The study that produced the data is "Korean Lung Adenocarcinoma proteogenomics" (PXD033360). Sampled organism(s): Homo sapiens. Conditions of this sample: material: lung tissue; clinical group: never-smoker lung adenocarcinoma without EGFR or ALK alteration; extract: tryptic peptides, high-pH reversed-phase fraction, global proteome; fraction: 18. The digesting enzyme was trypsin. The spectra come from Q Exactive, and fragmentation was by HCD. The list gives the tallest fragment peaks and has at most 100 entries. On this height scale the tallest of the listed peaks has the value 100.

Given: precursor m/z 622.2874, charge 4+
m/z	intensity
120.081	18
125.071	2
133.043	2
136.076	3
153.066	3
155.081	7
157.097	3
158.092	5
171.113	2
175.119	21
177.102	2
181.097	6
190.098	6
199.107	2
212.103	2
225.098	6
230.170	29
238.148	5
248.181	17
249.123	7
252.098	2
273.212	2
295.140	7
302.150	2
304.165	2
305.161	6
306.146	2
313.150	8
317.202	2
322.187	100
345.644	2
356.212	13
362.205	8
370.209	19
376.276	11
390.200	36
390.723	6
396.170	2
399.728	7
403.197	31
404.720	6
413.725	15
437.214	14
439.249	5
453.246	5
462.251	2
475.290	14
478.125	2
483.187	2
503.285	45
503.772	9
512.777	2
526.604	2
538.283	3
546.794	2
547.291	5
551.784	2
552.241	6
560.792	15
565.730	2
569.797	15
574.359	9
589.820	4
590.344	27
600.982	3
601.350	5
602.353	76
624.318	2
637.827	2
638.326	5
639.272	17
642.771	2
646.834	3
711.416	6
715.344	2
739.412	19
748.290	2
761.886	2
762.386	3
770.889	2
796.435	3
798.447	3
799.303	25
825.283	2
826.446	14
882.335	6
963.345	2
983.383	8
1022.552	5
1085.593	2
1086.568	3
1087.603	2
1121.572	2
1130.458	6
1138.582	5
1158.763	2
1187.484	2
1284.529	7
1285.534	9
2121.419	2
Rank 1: [TMT6plex]-C[Carbamidomethyl]IVHSPTNPGFM[Oxidation]TC[Carbamidomethyl]SDDFR [0.90]
Calculated monoisotopic mass: 2485.1027 Da; Precursor error: +7.1 ppm; Intensity explained: 74%; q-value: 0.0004; Order not fixed by the main ion series: P9-G10, F11-T13
Explained peaks: F immonium = 120.08, C(cam) immonium = 133.04, internal-PG = 155.08, y(1)-NH3 = 158.09, internal-PT-CO = 171.11, y(1) = 175.12, internal-PT-H2O = 181.10, internal-PT = 199.11, internal-NP = 212.10, internal-HS = 225.10, intact tag = 230.17, internal-PTN-H2O = 295.14, internal-PGF = 302.15, y(2)-NH3 = 305.16, internal-PTN = 313.15, y(2) = 322.19, a(1) = 362.21, b(4)++ = 370.21, b(1) = 390.20, b(5)-H2O++ = 404.72, b(5)++ = 413.73, y(3) = 437.21, b(6)-H2O++ = 453.25, b(6)++ = 462.25, a(2) = 475.29, internal-C[Carbamidomethyl]SDD = 478.13, b(2) = 503.29, b(7)-H2O++ = 503.77, b(7)++ = 512.78, y(4) = 552.24, b(8)-H2O++ = 560.79, b(8)++ = 569.80, a(3) = 574.36, b(3) = 602.35, b(10)-H2O++ = 637.83, b(10)-NH3++ = 638.33, y(5) = 639.27, b(10)++ = 646.83, a(4) = 711.42, b(4) = 739.41, a(5) = 798.45, y(6) = 799.30, b(5) = 826.45, y(7)-H2O = 882.34, y(8)-CH4SO = 983.38, y(9)-CH4SO = 1130.46, b(8) = 1138.58, y(10)-CH4SO = 1187.48, y(11)-CH4SO = 1284.53, y(11)-CH4SO 13C = 1285.53